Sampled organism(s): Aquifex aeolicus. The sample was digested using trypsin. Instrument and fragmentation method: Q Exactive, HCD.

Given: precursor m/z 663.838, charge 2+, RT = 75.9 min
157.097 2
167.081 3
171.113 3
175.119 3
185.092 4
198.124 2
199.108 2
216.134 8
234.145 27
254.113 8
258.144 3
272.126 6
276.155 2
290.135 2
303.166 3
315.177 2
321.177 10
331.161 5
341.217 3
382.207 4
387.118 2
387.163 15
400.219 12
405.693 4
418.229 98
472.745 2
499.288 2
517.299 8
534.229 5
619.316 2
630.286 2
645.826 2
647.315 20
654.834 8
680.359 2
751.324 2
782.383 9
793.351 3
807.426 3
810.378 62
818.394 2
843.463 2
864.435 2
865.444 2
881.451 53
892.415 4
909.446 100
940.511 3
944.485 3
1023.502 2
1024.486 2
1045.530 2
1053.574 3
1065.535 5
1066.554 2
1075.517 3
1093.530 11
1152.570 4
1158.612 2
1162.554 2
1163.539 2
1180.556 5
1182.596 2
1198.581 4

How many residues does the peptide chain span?
Peptide length = 11 residues.

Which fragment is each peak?
234.145 [y2] | 321.177 [y3] | 418.229 [y4] | 517.299 [y5] | 680.359 [y6] | 940.511 [y8] | 387.163 [b3] | 534.229 [b4] | 647.315 [b5] | 810.378 [b6] | 405.693 [b6++] | 909.446 [b7] | 1093.530 [b9] | 1180.556 [b10] | 216.134 [y2-H2O] | 303.166 [y3-H2O] | 400.219 [y4-H2O] | 499.288 [y5-H2O] | 630.286 [b5-NH3] | 793.351 [b6-NH3] | 892.415 [b7-NH3] | 1075.517 [b9-H2O] | 1162.554 [b10-H2O] | 1163.539 [b10-NH3] | 619.316 [a5] | 782.383 [a6] | 881.451 [a7] | 1065.535 [a9] | 1152.570 [a10] | 654.834 [parent-H2O++] | 157.097 [internal PS-CO] | 167.081 [internal PS-H2O] | 185.092 [internal PS] | 254.113 [internal PSS-H2O] | 272.126 [internal PSS]

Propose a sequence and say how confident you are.
- RDDFLYVPSSK (prob. 99%)

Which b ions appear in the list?
b3, b4, b5, b6, b7, b9 and b10.